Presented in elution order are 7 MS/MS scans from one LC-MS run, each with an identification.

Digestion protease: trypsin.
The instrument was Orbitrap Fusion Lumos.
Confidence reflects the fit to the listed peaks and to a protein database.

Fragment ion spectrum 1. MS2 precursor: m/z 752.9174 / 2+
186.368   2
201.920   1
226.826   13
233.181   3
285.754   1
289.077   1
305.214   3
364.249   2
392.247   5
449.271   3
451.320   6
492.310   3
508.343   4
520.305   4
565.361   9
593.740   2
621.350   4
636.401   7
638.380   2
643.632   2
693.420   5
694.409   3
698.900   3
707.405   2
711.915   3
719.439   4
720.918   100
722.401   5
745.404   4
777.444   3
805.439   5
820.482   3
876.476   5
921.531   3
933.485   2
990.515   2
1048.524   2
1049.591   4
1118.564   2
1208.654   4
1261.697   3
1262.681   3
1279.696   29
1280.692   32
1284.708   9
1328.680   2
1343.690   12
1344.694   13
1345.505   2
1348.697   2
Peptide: [TMTpro]-SGATTM[Oxidation]AGGK[TMTpro] [0.90]
Mods: a TMTpro tag on the N-terminus, oxidation on M6 and a TMTpro tag on K10
Chemical formula: C50[13C]14H111N13[15N]4O21S
Precursor mass error: -0.6 ppm
Neutral mass: 1503.820 Da
Residues the ladder does not order: none
Peaks accounted for:
ion	m/z
tag ion	305.214
a1	364.249
b1	392.247
b2	449.271
y1	451.320
a3	492.310
y2	508.343
b3	520.305
y3	565.361
b4	621.350
y4	636.401
a5	694.409
y5-CH4SO	719.439
prec-CH4SO++	720.918
b5	722.401
b6-CH4SO	805.439
y6-CH4SO	820.482
b7-CH4SO	876.476
y7-CH4SO	921.531
b9-CH4SO	990.515
y9-CH4SO	1049.591

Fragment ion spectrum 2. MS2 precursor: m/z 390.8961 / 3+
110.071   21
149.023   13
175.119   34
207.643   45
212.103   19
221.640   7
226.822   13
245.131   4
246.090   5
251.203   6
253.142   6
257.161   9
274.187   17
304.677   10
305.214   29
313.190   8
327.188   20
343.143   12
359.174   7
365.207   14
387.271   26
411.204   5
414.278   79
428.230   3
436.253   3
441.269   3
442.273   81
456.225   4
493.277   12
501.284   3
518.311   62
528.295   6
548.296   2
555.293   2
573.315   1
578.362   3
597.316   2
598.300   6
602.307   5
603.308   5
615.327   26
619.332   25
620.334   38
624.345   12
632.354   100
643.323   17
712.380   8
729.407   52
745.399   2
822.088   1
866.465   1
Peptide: [TMTpro]-HPNMLVR [0.99]
Mods: a TMTpro tag on the N-terminus
Chemical formula: C45[13C]7H88N14[15N]2O12S
Precursor mass error: +0.1 ppm
Neutral mass: 1169.666 Da
Residues the ladder does not order: none
Peaks accounted for:
ion	m/z
immonium H	110.071
y1	175.119
PN internal	212.103
b1++	221.640
ML internal	245.131
NM internal	246.090
y2-NH3	257.161
y2	274.187
tag ion	305.214
b3++	327.188
PNM internal	343.143
NML internal	359.174
y6++	365.207
y3	387.271
a1	414.278
b1	442.273
PNML internal	456.225
y4-NH3	501.284
y4	518.311
PNMLV internal	555.293
y5-NH3	615.327
y5	632.354
y6-NH3	712.380
y6	729.407

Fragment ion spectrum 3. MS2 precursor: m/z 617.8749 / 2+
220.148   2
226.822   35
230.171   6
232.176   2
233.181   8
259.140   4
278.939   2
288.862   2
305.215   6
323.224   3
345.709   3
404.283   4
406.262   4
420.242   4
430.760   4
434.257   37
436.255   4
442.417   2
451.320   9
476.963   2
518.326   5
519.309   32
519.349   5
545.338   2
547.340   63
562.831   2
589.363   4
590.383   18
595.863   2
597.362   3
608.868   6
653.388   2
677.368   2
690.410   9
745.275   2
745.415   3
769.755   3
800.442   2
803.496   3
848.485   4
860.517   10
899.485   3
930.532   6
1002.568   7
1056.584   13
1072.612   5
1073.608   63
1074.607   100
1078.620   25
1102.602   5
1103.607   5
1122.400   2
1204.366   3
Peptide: [TMTpro]-GGVATIGVTR [0.90]
Mods: a TMTpro tag on the N-terminus
Chemical formula: C47[13C]7H96N14[15N]2O16
Precursor mass error: -1.1 ppm
Neutral mass: 1233.735 Da
Residues the ladder does not order: G1-V3, V8-R10
Peaks accounted for:
ion	m/z
y2-NH3	259.140
tag ion	305.215
b3	518.326
y5	545.338
b4	589.363
prec-H2O++	608.868
b5	690.410
b6	803.496
b7	860.517

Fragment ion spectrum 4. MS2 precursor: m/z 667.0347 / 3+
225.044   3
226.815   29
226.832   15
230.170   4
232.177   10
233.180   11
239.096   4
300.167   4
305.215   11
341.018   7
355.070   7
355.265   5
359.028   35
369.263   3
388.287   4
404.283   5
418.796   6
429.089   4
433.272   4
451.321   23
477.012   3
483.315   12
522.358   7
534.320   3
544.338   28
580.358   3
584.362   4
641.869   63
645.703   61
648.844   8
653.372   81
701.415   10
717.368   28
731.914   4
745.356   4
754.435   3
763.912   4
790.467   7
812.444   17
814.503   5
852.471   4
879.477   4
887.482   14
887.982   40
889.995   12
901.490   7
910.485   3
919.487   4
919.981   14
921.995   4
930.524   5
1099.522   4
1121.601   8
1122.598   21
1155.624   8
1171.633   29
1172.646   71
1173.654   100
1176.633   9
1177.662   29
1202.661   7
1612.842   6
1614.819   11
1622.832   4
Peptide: [TMTpro]-K[TMTpro]VEMADPM[Oxidation]VAQR [0.90]
Mods: a TMTpro tag on the N-terminus, a TMTpro tag on K1 and oxidation on M8
Chemical formula: C73[13C]14H149N19[15N]4O25S2
Precursor mass error: -3.2 ppm
Neutral mass: 1998.082 Da
Residues the ladder does not order: M4-A5, P7-M8, V9-R12
Peaks accounted for:
ion	m/z
tag ion	305.215
b1++	369.263
b2++	418.796
b3++	483.315
b5++	584.362
b6++	641.869
prec-CH4SO+++	645.703
y6-CH4SO	653.372
y6	717.368
b8++	763.912
y10-CH4SO	1099.522

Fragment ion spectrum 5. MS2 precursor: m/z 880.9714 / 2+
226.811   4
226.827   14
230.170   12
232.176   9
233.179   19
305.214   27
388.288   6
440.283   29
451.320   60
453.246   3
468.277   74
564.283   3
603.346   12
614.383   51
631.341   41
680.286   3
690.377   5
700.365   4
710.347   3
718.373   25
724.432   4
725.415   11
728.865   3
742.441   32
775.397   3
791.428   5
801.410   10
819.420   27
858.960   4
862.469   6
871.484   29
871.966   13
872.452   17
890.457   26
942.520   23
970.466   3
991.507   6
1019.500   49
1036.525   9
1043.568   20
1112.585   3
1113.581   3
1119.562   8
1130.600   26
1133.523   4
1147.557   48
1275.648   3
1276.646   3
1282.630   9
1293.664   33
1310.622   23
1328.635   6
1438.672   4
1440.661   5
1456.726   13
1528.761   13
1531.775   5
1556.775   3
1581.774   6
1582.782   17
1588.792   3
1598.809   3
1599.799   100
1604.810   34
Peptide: [TMTpro]-YYSTAEQYK[TMTpro] [0.99]
Mods: a TMTpro tag on the N-terminus and a TMTpro tag on K9
Chemical formula: C69[13C]14H123N13[15N]4O24
Precursor mass error: +0.3 ppm
Neutral mass: 1759.928 Da
Residues the ladder does not order: none
Peaks accounted for:
ion	m/z
tag ion	305.214
a1	440.283
y1	451.320
b1	468.277
a2	603.346
y2	614.383
b2	631.341
a3	690.377
b3-H2O	700.365
b3	718.373
y3-H2O	724.432
y3-NH3	725.415
y3	742.441
a4	791.428
b4-H2O	801.410
b4	819.420
y4	871.484
prec-H2O++	871.966
prec-NH3++	872.452
b5	890.457
y5	942.520
a6	991.507
b6	1019.500
y6	1043.568
y7-H2O	1112.585
y7-NH3	1113.581
a7	1119.562
y7	1130.600
b7	1147.557
y8-H2O	1275.648
y8-NH3	1276.646
a8	1282.630
y8	1293.664
b8	1310.622

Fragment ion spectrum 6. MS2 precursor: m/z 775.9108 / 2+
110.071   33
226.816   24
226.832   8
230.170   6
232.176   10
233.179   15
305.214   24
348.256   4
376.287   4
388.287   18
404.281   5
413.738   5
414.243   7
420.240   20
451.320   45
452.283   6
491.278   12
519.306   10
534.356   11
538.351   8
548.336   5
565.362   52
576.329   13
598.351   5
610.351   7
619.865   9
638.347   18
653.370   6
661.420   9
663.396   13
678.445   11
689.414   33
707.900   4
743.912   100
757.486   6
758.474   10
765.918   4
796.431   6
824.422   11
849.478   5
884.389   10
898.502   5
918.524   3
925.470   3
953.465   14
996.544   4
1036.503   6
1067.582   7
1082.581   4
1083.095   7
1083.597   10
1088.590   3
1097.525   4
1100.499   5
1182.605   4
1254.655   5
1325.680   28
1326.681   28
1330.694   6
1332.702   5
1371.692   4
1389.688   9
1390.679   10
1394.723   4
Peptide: [TMTpro]-DAFWEM[Oxidation]K[TMTpro] [0.99]
Mods: a TMTpro tag on the N-terminus, oxidation on M6 and a TMTpro tag on K7
Chemical formula: C59[13C]14H109N11[15N]4O19S
Precursor mass error: -1.6 ppm
Neutral mass: 1549.807 Da
Residues the ladder does not order: none
Peaks accounted for:
ion	m/z
tag ion	305.214
b1	420.240
y1	451.320
b2	491.278
y2-CH4SO	534.356
y2	598.351
a3	610.351
b3	638.347
y3-CH4SO	663.396
prec-CH4SO++	743.912
a4	796.431
b4	824.422
y4-CH4SO	849.478
a5	925.470
b5	953.465
y5-CH4SO	996.544
b6-CH4SO	1036.503
y6-CH4SO	1067.582
b6	1100.499

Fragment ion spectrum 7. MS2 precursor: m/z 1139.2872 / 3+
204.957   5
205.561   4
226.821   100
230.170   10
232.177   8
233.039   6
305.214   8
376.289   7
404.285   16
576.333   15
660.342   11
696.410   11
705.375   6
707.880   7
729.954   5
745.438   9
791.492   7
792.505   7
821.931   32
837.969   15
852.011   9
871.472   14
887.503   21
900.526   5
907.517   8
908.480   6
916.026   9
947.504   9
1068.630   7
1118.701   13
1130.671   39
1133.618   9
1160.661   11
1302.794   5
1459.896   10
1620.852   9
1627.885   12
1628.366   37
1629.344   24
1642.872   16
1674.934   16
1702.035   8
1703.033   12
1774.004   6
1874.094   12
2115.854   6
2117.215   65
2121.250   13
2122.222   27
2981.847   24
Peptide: [TMTpro]-SEK[TMTpro]DSMGAIDVPADK[TMTpro]LWGAQTQR [0.90]
Mods: a TMTpro tag on the N-terminus, a TMTpro tag on K3 and a TMTpro tag on K15
Chemical formula: C130[13C]21H246N34[15N]6O46S
Precursor mass error: +0.3 ppm
Neutral mass: 3414.840 Da
Residues the ladder does not order: S1-D4, S5-A8, I9-D10, P12-D14, K15-W17, G18-R23
Peaks accounted for:
ion	m/z
tag ion	305.214
y6	660.342
y9++	696.410
b8++	707.880
b10++	821.931
y12++	837.969
b11++	871.472
y13++	887.503
b4	1068.630
prec-NH3+++	1133.618
b10	1642.872
y12	1674.934
y13	1774.004